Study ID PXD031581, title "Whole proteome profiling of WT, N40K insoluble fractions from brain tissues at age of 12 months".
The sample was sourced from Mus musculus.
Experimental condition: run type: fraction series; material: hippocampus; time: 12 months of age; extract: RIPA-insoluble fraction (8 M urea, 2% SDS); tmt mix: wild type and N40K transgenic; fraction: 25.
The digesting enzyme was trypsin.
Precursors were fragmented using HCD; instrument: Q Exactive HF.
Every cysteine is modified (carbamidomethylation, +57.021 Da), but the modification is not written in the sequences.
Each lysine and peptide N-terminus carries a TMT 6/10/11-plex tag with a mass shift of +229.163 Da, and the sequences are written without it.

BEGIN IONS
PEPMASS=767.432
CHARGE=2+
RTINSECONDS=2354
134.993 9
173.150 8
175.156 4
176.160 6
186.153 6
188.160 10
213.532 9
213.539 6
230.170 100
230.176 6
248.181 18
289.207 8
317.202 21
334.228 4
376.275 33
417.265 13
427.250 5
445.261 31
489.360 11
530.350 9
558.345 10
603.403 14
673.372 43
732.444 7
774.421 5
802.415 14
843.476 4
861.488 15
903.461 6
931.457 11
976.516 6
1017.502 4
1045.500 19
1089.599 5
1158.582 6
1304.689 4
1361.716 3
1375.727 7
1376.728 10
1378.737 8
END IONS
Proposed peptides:
  SQLDEENLK	very high, 99%
Modified residues: only the fixed ones | Molecular formula: C60[13C]8H114N14[15N]2O23 | Theoretical neutral mass: 1532.8452 Da | Explained intensity: 77% | Backbone bonds with an ion: 8 of 8 | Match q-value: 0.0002 | Protein match: Serine/threonine-protein kinase SIK3 (Sik3, Q6P4S6) | Location: 100-108 | Residues the ladder does not order: none
Explained peaks:
- 230.170: cleaved tag
- 673.372: b4
- 376.275: y1
- 445.261: b2
- 317.202: b1
- 1045.500: b7
- 861.488: y5
- 802.415: b5
- 603.403: y3
- 417.265: a2
- 931.457: b6
- 489.360: y2
- 558.345: b3
- 530.350: a3
- 289.207: a1
- 732.444: y4
- 903.461: a6
- 1158.582: b8
- 976.516: y6
- 774.421: a5
- 1089.599: y7
- 427.250: b2-18
- 843.476: y5-18
- 1017.502: a7